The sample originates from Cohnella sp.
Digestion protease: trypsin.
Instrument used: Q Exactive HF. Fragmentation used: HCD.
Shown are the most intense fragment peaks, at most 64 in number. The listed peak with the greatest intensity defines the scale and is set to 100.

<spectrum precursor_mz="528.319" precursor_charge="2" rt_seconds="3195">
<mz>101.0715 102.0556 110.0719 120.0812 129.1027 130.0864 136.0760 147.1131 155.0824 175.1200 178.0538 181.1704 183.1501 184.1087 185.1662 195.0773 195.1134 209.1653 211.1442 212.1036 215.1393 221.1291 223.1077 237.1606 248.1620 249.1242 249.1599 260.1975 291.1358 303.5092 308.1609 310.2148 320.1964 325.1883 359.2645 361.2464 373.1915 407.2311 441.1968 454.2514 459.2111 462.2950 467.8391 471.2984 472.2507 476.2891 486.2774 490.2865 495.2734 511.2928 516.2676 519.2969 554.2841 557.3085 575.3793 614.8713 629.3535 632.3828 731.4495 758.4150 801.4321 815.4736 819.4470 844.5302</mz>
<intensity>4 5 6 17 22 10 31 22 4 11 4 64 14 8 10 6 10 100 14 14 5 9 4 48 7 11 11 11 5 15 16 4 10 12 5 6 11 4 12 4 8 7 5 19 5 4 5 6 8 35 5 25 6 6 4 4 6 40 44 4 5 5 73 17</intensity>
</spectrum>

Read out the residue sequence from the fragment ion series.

The precursor's neutral mass is 1054.623 Da, given m/z 528.319 and charge 2+.

y ions read from the C-terminal end; the starting point is water plus a proton (19.018):
y1 147.1131: +128.0953 = K
y2 260.1975: +113.0844 = L/I
y3 359.2645: +99.0670 = V
y4 519.2969: +160.0324 = C(+57.02)
y5 632.3828: +113.0859 = L/I
y6 731.4495: +99.0667 = V
y7 844.5302: +113.0807 = L/I
Final y -> MH+: 211.10 = perhaps N + P (order unknown)

b series, N-terminal residue first, counted from a proton (1.007):
b2 212.1036: +211.0963 = perhaps N + P (order unknown)
b3 325.1883: +113.0847 = L/I

From these steps alone: [gap 211.0963]LVLC(+57.02)VLK. L stands for leucine or isoleucine, which have the same mass.

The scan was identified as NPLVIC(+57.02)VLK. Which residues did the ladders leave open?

- NP: calculated 211.096, observed 211.0963
The whole peptide comes to 1054.621 Da, against 1054.623 measured.

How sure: 99%
Peak annotations: {"y1-H2O+": 129.1027, "y1-NH3+": 130.0864, "y1+": 147.1131, "a2+": 184.1087, "b2-NH3+": 195.0773, "b2+": 212.1036, "y2+": 260.1975, "b3-NH3+": 308.1609, "internal PLV": 310.2148, "b3+": 325.1883, "y3+": 359.2645, "internal VIC(+57.02)": 373.1915, "b4-NH3+": 407.2311, "y8++": 471.2984, "internal LVIC(+57.02)": 486.2774, "y4+": 519.2969, "y5+": 632.3828, "y6+": 731.4495, "y7+": 844.5302}